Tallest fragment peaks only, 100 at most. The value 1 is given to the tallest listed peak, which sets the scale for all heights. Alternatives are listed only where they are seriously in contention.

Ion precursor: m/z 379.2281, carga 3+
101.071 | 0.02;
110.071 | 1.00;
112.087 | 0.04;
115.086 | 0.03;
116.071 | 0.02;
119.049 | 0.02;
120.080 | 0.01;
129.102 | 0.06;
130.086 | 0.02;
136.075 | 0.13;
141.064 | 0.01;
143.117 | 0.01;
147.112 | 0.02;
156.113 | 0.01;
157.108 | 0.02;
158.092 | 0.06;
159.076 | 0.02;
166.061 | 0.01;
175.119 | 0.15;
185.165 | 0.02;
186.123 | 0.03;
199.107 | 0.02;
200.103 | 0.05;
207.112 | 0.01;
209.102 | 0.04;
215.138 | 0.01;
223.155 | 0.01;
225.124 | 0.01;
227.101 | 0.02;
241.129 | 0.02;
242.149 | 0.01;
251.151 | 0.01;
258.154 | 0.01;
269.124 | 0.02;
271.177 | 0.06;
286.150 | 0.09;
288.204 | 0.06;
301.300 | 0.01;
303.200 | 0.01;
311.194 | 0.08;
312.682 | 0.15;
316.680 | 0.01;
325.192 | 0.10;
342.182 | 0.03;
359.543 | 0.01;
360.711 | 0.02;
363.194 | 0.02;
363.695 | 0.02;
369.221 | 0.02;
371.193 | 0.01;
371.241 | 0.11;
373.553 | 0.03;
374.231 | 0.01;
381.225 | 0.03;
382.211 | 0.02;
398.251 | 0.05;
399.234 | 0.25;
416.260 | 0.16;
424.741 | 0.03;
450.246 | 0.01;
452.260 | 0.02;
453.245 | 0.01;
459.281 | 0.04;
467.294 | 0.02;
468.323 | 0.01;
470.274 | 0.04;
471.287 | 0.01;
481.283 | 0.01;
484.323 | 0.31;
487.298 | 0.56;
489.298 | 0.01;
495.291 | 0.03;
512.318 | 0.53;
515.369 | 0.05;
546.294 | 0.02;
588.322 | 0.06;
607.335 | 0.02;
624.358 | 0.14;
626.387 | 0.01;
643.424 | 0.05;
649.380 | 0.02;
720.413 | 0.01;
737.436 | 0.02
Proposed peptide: REILHAQLR [99%]
Modified residues: none
Formula: C49H86N18O13
Theoretical neutral mass: 1134.6622 Da
Error: +0.3 ppm
Observed mass: 1134.662 Da
Interpreted peaks: immonium H = 110.071 | y4 = 487.298 | b4 = 512.318 | a4 = 484.323 | b3 = 399.234 | y3 = 416.260 | y1 = 175.119 | y5^2+ = 312.682 | y5 = 624.358 | a3 = 371.241 | b5^2+ = 325.192 | b2 = 286.150 | y2-17 = 271.177 | y1-17 = 158.092 | y2 = 288.204 | y3-18 = 398.251 | internal AQ = 200.103 | immonium R-17 = 112.087 | internal HA = 209.102 | y4-17 = 470.274 | prec-17^3+ = 373.553 | b3-18 = 381.225 | b4-17 = 495.291 | b7^2+ = 424.741 | y1-18 = 157.108 | y5-17 = 607.335 | y6^2+ = 369.221 | b6^2+ = 360.711 | b3-17 = 382.211 | y6 = 737.436 | b5 = 649.380 | immonium Q = 101.071 | b2-17 = 269.124 | internal QL = 242.149 | internal LH-28 = 223.155 | b8^2+ = 481.283 | internal LH = 251.151 | b6 = 720.413 | b5-17^2+ = 316.680 | a2 = 258.154 | internal LHAQ = 450.246

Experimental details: The sample was digested using trypsin. The data come from Q Exactive HF.